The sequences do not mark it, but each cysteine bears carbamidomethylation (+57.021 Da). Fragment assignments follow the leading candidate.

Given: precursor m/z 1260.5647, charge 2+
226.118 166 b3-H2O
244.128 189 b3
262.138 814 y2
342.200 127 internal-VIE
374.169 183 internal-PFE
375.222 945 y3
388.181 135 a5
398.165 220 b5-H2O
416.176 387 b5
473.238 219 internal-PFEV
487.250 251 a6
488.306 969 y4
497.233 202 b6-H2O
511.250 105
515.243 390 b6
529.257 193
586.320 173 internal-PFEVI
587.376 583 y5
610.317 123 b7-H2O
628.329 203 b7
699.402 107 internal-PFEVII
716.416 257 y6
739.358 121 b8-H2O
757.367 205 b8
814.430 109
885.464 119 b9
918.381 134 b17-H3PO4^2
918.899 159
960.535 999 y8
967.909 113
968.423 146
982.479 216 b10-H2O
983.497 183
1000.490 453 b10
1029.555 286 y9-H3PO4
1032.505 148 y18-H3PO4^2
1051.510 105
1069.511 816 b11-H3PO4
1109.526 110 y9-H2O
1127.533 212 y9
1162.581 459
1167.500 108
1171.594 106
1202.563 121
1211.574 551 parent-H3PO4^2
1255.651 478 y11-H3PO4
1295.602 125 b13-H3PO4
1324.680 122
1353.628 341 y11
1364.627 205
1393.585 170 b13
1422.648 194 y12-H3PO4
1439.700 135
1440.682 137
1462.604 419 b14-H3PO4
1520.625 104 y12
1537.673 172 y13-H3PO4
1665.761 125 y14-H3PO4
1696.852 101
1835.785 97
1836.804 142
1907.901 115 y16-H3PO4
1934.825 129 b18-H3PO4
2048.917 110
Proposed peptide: VSGDGVIEKDS(ph)PES(ph)PFEVIIDK
Confidence in the match: firm, 99%
Elemental formula: C104H168N24O44P2
Calculated monoisotopic mass: 2519.1121 Da
Explained intensity: 82%
Backbone bonds with an ion: 15 of 21
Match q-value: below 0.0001
Neutral mass: 2519.115 Da
Order not shown by the fragments: V1-G3, D4-G5, P12-E13, P15-F16, D21-K22

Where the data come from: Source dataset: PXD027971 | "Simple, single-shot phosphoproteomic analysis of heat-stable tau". The study covers Macaca mulatta and Rattus norvegicus. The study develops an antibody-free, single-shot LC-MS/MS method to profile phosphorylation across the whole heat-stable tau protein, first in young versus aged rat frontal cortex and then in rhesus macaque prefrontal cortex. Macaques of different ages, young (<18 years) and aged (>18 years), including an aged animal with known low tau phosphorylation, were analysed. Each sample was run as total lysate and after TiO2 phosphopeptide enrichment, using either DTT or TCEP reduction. Experimental condition: material: dorsolateral prefrontal cortex; time: 25.3 years of age; age group: aged; extract: heat-stable fraction, TiO2 phosphopeptide enrichment. Proteins were cut into peptides with trypsin. Spectra were acquired on Q Exactive.